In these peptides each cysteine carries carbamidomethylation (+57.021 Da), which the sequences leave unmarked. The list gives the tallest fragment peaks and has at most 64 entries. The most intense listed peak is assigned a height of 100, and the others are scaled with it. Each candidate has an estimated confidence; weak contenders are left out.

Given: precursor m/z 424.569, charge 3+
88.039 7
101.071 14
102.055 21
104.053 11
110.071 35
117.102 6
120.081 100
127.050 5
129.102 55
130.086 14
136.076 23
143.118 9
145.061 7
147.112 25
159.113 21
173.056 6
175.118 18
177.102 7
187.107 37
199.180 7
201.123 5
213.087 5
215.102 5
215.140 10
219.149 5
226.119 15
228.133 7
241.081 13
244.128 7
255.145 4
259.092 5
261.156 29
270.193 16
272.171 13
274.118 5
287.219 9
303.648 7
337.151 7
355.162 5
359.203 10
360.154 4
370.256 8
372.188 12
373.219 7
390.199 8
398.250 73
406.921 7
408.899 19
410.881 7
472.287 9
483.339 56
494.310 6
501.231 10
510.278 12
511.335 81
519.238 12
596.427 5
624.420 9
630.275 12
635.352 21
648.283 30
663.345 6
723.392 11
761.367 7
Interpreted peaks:
- 147.112: y1 +K
- 261.156: y2 +N
- 390.199: y3 +E
- 519.238: y4 +E
- 648.283: y5 +E
- 761.367: y6 +L
- 270.193: b2 +RL
- 398.250: b3 +Q
- 511.335: b4 +L
- 624.420: b5 +L
- 129.102: y1-18
- 130.086: y1-17
- 244.128: y2-17
- 372.188: y3-18
- 501.231: y4-18
- 630.275: y5-18
- 494.310: b4-17
- 370.256: a3
- 483.339: a4
- 596.427: a5
- 101.071: immonium Q
- 102.055: immonium E
Possible sequences:
* RLQLLEEENK	confident
PTMs: none
Theoretical neutral mass: 1270.6881 Da
Explained intensity: 49%
Bonds covered: 8 of 9
Species: Homo sapiens

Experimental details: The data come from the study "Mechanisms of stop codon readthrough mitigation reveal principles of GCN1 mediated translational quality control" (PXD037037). The study covers Caenorhabditis elegans and Homo sapiens. enzyme=trypsin. Acquisition: HCD on Q Exactive HF.